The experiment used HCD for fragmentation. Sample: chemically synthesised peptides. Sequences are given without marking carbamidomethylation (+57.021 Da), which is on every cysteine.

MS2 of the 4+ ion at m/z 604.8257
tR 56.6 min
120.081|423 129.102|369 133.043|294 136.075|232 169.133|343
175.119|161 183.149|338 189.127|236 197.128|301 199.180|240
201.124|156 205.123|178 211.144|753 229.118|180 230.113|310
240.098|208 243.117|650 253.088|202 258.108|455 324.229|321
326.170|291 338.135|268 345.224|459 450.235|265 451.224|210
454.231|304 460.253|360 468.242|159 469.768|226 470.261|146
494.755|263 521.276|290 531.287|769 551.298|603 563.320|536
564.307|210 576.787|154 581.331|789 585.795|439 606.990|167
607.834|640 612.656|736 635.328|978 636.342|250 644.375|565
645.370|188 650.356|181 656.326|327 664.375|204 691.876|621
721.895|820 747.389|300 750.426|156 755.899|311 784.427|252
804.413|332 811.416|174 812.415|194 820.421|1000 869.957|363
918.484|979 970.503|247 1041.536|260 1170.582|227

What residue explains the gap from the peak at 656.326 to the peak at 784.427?
The observed gap, 128.101, agrees with the residue mass of lysine (K), 128.095.

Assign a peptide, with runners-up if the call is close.
QEPLIPVEQIVEAWKCHALR (prob. 99%)

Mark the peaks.
133.043 → imm C(cam)
169.133 → internal PV-28
175.119 → y_1
183.149 → internal PL-28
197.128 → internal PV
201.124 → internal VE-28
211.144 → internal PL
229.118 → internal VE
230.113 → a_2
240.098 → b_2-18
258.108 → b_2
324.229 → internal PLI
326.170 → internal PVE
338.135 → b_3-17
450.235 → b_4-18
451.224 → b_4-17
454.231 → internal PVEQ
468.242 → b_4
470.261 → internal VEQI
521.276 → y_8^2+
563.320 → b_5-18
564.307 → b_5-17
576.787 → y_9-18^2+
581.331 → b_5
585.795 → y_9^2+
612.656 → y_15^3+
635.328 → y_10^2+
650.356 → y_16^3+
656.326 → y_5
691.876 → y_11^2+
747.389 → y_12-17^2+
755.899 → y_12^2+
784.427 → y_6
811.416 → y_13-18^2+
820.421 → y_13^2+
869.957 → y_14^2+
918.484 → y_15^2+
970.503 → y_7
1041.536 → y_8
1170.582 → y_9

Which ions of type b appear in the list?
b2, b4 and b5.

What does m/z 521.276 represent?
Ion: y_8^2+. m/z: 521.276. Corresponds to the last 8 residues (AWKCHALR), charge 2+.